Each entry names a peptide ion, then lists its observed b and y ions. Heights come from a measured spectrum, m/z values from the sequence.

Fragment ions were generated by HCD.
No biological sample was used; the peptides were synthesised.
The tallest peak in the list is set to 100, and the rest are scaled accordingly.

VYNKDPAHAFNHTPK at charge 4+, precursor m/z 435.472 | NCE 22
<pre>
Masse 147.113 Int. 2 [y1]
Masse 241.640 Int. 2 [y4++]
Masse 244.166 Int. 9 [y2]
Masse 263.139 Int. 10 [b2]
Masse 310.656 Int. 3 [b5++]
Masse 317.831 Int. 8 [y8+++]
Masse 345.213 Int. 5 [y3]
Masse 359.182 Int. 3 [b6++]
Masse 372.195 Int. 2 [y6++]
Masse 373.861 Int. 100 [y10+++]
Masse 377.182 Int. 2 [b3]
Masse 394.701 Int. 2 [b7++]
Masse 407.714 Int. 9 [y7++]
Masse 412.204 Int. 2 [y11+++]
Masse 454.902 Int. 5 [y12+++]
Masse 463.230 Int. 3 [b8++]
Masse 465.558 Int. 4 [b12+++]
Masse 476.243 Int. 17 [y8++]
Masse 492.916 Int. 63 [y13+++]
Masse 499.241 Int. 6 [b13+++]
Masse 505.277 Int. 3 [b4]
Masse 511.762 Int. 3 [y9++]
Masse 531.592 Int. 2 [b14+++]
Masse 547.271 Int. 62 [y14+++]
Masse 560.288 Int. 18 [y10++]
Masse 596.315 Int. 2 [y5]
Masse 617.802 Int. 7 [y11++]
Masse 620.304 Int. 38 [b5]
Masse 629.304 Int. 3 [b11++]
Masse 681.849 Int. 5 [y12++]
Masse 738.871 Int. 2 [y13++]
Masse 743.383 Int. 2 [y6]
Masse 788.394 Int. 3 [b7]
Masse 814.421 Int. 3 [y7]
</pre>

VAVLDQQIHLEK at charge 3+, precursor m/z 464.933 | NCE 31
<pre>
Masse 147.113 Int. 19 [y1]
Masse 171.113 Int. 100 [b2]
Masse 270.181 Int. 11 [b3]
Masse 276.155 Int. 16 [y2]
Masse 389.239 Int. 24 [y3]
Masse 448.253 Int. 5 [y7++]
Masse 505.767 Int. 30 [y8++]
Masse 526.298 Int. 49 [y4]
Masse 562.309 Int. 46 [y9++]
Masse 611.843 Int. 15 [y10++]
Masse 639.382 Int. 24 [y5]
Masse 647.362 Int. 8 [y11++]
Masse 767.441 Int. 21 [y6]
Masse 895.500 Int. 18 [y7]
Masse 1010.527 Int. 64 [y8]
Masse 1123.611 Int. 28 [y9]
</pre>

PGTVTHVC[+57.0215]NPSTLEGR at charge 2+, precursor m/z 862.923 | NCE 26
<pre>
Masse 175.119 Int. 7 [y1]
Masse 232.140 Int. 22 [y2]
Masse 256.129 Int. 8 [b3]
Masse 355.198 Int. 10 [b4]
Masse 456.245 Int. 9 [b5]
Masse 593.304 Int. 42 [b6]
Masse 635.304 Int. 10 [y11++]
Masse 685.828 Int. 30 [y12++]
Masse 692.373 Int. 55 [b7]
Masse 759.400 Int. 40 [y7]
Masse 814.396 Int. 26 [y15++]
Masse 852.403 Int. 10 [b8]
Masse 873.442 Int. 25 [y8]
Masse 966.446 Int. 26 [b9]
Masse 1033.473 Int. 100 [y9]
Masse 1132.542 Int. 60 [y10]
Masse 1269.600 Int. 46 [y11]
Masse 1370.648 Int. 26 [y12]
</pre>

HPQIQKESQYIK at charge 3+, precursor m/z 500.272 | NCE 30
<pre>
Masse 147.113 Int. 39 [y1]
Masse 235.119 Int. 28 [b2]
Masse 260.197 Int. 13 [y2]
Masse 363.178 Int. 11 [b3]
Masse 423.260 Int. 9 [y3]
Masse 431.233 Int. 7 [b7++]
Masse 448.248 Int. 10 [y7++]
Masse 474.749 Int. 2 [b8++]
Masse 476.262 Int. 23 [b4]
Masse 538.778 Int. 7 [b9++]
Masse 551.319 Int. 4 [y4]
Masse 568.819 Int. 4 [y9++]
Masse 604.320 Int. 22 [b5]
Masse 620.309 Int. 9 [b10++]
Masse 632.848 Int. 9 [y10++]
Masse 638.351 Int. 32 [y5]
Masse 676.852 Int. 5 [b11++]
Masse 681.375 Int. 100 [y11++]
Masse 732.415 Int. 3 [b6]
Masse 767.393 Int. 35 [y6]
Masse 861.458 Int. 2 [b7]
Masse 895.488 Int. 21 [y7]
Masse 1023.547 Int. 6 [y8]
Masse 1136.631 Int. 9 [y9]
</pre>

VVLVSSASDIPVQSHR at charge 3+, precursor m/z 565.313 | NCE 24
<pre>
Masse 175.119 Int. 3 [y1]
Masse 199.144 Int. 46 [b2]
Masse 312.178 Int. 1 [y2]
Masse 312.228 Int. 23 [b3]
Masse 362.198 Int. 9 [y6++]
Masse 399.210 Int. 3 [y3]
Masse 411.297 Int. 5 [b4]
Masse 418.741 Int. 3 [y7++]
Masse 519.770 Int. 4 [y9++]
Masse 527.268 Int. 4 [y4]
Masse 555.289 Int. 5 [y10++]
Masse 598.805 Int. 12 [y11++]
Masse 626.337 Int. 2 [y5]
Masse 642.321 Int. 77 [y12++]
Masse 691.855 Int. 45 [y13++]
Masse 723.390 Int. 50 [y6]
Masse 748.397 Int. 100 [y14++]
Masse 797.931 Int. 6 [y15++]
Masse 836.474 Int. 6 [y7]
Masse 858.457 Int. 2 [b9]
Masse 951.501 Int. 4 [y8]
Masse 1038.533 Int. 7 [y9]
Masse 1109.570 Int. 2 [y10]
Masse 1196.602 Int. 1 [y11]
Masse 1283.634 Int. 3 [y12]
</pre>

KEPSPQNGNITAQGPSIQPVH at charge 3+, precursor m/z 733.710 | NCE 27
<pre>
Masse 156.077 Int. 33 [y1]
Masse 255.145 Int. 3 [y2]
Masse 258.145 Int. 5 [b2]
Masse 352.198 Int. 78 [y3]
Masse 355.198 Int. 2 [b3]
Masse 389.216 Int. 47 [y7++]
Masse 417.727 Int. 22 [y8++]
Masse 442.230 Int. 14 [b4]
Masse 480.257 Int. 18 [y4]
Masse 481.756 Int. 12 [y9++]
Masse 517.275 Int. 4 [y10++]
Masse 567.799 Int. 3 [y11++]
Masse 583.794 Int. 3 [b11++]
Masse 593.341 Int. 11 [y5]
Masse 667.341 Int. 14 [b6]
Masse 680.373 Int. 16 [y6]
Masse 681.362 Int. 2 [y13++]
Masse 777.425 Int. 76 [y7]
Masse 781.384 Int. 3 [b7]
Masse 834.447 Int. 100 [y8]
Masse 962.505 Int. 17 [y9]
Masse 1033.542 Int. 26 [y10]
Masse 1134.590 Int. 14 [y11]
</pre>

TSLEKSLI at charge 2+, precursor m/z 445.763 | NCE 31
<pre>
Masse 132.102 Int. 100 [y1]
Masse 189.087 Int. 98 [b2]
Masse 245.186 Int. 9 [y2]
Masse 302.171 Int. 6 [b3]
Masse 351.723 Int. 8 [y6++]
Masse 395.239 Int. 6 [y7++]
Masse 431.214 Int. 15 [b4]
Masse 460.313 Int. 70 [y4]
Masse 589.356 Int. 83 [y5]
Masse 646.341 Int. 26 [b6]
Masse 702.440 Int. 62 [y6]
Masse 759.425 Int. 15 [b7]
Masse 789.472 Int. 32 [y7]
</pre>

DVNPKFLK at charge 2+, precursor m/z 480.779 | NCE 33
<pre>
Masse 147.113 Int. 56 [y1]
Masse 215.103 Int. 43 [b2]
Masse 260.197 Int. 17 [y2]
Masse 316.710 Int. 17 [y5++]
Masse 329.146 Int. 7 [b3]
Masse 373.732 Int. 30 [y6++]
Masse 407.265 Int. 30 [y3]
Masse 423.266 Int. 13 [y7++]
Masse 535.360 Int. 11 [y4]
Masse 632.413 Int. 100 [y5]
Masse 701.362 Int. 15 [b6]
Masse 746.456 Int. 63 [y6]
</pre>

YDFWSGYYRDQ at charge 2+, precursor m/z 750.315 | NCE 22
<pre>
Masse 147.076 Int. 5 [y1]
Masse 262.103 Int. 8 [y2]
Masse 279.098 Int. 28 [b2]
Masse 418.204 Int. 14 [y3]
Masse 426.166 Int. 43 [b3]
Masse 537.736 Int. 5 [y8++]
Masse 581.268 Int. 28 [y4]
Masse 611.270 Int. 30 [y9++]
Masse 612.245 Int. 20 [b4]
Masse 668.783 Int. 2 [y10++]
Masse 677.280 Int. 3 [b10++]
Masse 699.277 Int. 16 [b5]
Masse 744.331 Int. 14 [y5]
Masse 756.299 Int. 5 [b6]
Masse 801.353 Int. 60 [y6]
Masse 888.385 Int. 100 [y7]
Masse 919.362 Int. 7 [b7]
Masse 1074.464 Int. 37 [y8]
Masse 1082.425 Int. 3 [b8]
Masse 1221.532 Int. 11 [y9]
Masse 1238.526 Int. 6 [b9]
Masse 1336.559 Int. 4 [y10]
Masse 1353.553 Int. 4 [b10]
</pre>

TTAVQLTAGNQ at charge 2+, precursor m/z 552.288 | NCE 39
<pre>
Masse 147.076 Int. 100 [y1]
Masse 203.103 Int. 27 [b2]
Masse 261.119 Int. 33 [y2]
Masse 274.140 Int. 43 [b3]
Masse 318.141 Int. 9 [y3]
Masse 373.208 Int. 20 [b4]
Masse 389.178 Int. 7 [y4]
Masse 490.226 Int. 5 [y5]
Masse 501.267 Int. 11 [b5]
Masse 603.310 Int. 2 [y6]
Masse 614.351 Int. 5 [b6]
Masse 715.398 Int. 2 [b7]
</pre>

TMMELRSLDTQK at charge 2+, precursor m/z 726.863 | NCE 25
<pre>
Masse 147.113 Int. 30 [y1]
Masse 233.095 Int. 25 [b2]
Masse 275.171 Int. 11 [y2]
Masse 364.136 Int. 5 [b3]
Masse 376.219 Int. 93 [y3]
Masse 480.777 Int. 8 [y8++]
Masse 491.246 Int. 12 [y4]
Masse 493.179 Int. 6 [b4]
Masse 545.299 Int. 3 [y9++]
Masse 589.781 Int. 3 [b10++]
Masse 610.819 Int. 26 [y10++]
Masse 653.810 Int. 5 [b11++]
Masse 676.339 Int. 11 [y11++]
Masse 691.362 Int. 7 [y6]
Masse 762.364 Int. 6 [b6]
Masse 847.463 Int. 8 [y7]
Masse 849.396 Int. 3 [b7]
Masse 960.547 Int. 10 [y8]
Masse 962.480 Int. 13 [b8]
Masse 1077.507 Int. 100 [b9]
Masse 1089.590 Int. 9 [y9]
Masse 1178.554 Int. 20 [b10]
Masse 1220.630 Int. 15 [y10]
Masse 1306.613 Int. 39 [b11]
</pre>

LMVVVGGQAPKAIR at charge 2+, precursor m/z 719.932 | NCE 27
<pre>
Masse 175.119 Int. 8 [y1]
Masse 245.132 Int. 37 [b2]
Masse 288.203 Int. 2 [y2]
Masse 344.200 Int. 48 [b3]
Masse 359.240 Int. 3 [y3]
Masse 420.756 Int. 2 [y8++]
Masse 443.269 Int. 35 [b4]
Masse 449.267 Int. 8 [y9++]
Masse 498.801 Int. 24 [y10++]
Masse 542.337 Int. 8 [b5]
Masse 548.335 Int. 27 [y11++]
Masse 584.388 Int. 16 [y5]
Masse 597.870 Int. 34 [y12++]
Masse 599.359 Int. 4 [b6]
Masse 655.425 Int. 14 [y6]
Masse 663.390 Int. 7 [y13++]
Masse 840.505 Int. 21 [y8]
Masse 855.476 Int. 5 [b9]
Masse 897.526 Int. 100 [y9]
Masse 996.595 Int. 59 [y10]
Masse 1095.663 Int. 25 [y11]
Masse 1194.732 Int. 10 [y12]
Masse 1264.745 Int. 3 [b13]
</pre>

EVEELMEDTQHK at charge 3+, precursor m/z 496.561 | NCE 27
<pre>
Masse 147.113 Int. 10 [y1]
Masse 229.118 Int. 9 [b2]
Masse 257.143 Int. 7 [y4++]
Masse 284.172 Int. 15 [y2]
Masse 314.656 Int. 6 [y5++]
Masse 358.161 Int. 3 [b3]
Masse 379.177 Int. 22 [y6++]
Masse 412.230 Int. 4 [y3]
Masse 444.698 Int. 100 [y7++]
Masse 487.203 Int. 3 [b4]
Masse 501.240 Int. 89 [y8++]
Masse 513.278 Int. 19 [y4]
Masse 565.761 Int. 42 [y9++]
Masse 628.305 Int. 41 [y5]
Masse 630.282 Int. 60 [y10++]
Masse 679.816 Int. 3 [y11++]
Masse 757.348 Int. 78 [y6]
Masse 888.388 Int. 49 [y7]
Masse 1001.472 Int. 13 [y8]
Masse 1130.515 Int. 2 [y9]
</pre>